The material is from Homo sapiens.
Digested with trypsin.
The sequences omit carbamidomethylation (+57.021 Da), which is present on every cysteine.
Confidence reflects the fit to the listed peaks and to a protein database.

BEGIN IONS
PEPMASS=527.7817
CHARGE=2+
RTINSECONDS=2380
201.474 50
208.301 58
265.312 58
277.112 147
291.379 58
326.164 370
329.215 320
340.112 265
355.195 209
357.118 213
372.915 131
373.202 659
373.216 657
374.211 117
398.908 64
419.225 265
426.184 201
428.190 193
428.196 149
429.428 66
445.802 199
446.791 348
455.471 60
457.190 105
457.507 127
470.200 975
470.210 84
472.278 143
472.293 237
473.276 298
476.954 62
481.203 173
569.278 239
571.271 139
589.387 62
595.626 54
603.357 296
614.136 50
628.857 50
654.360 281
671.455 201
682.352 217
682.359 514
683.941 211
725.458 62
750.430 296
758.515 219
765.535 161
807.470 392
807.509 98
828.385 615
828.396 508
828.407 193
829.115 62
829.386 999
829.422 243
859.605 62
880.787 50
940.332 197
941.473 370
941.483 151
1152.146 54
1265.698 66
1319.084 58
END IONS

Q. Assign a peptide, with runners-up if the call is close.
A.
* LIY[Phospho]LVPEK, probability 98%

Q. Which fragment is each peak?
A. 373.202 = y3+; 828.385 = y6+; 682.359 = b5+; 941.473 = y7+; 654.360 = a5+; 355.195 = y3-H2O+; 472.278 = y4+; 470.210 = b3+

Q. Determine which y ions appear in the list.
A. y3, y4, y6 and y7.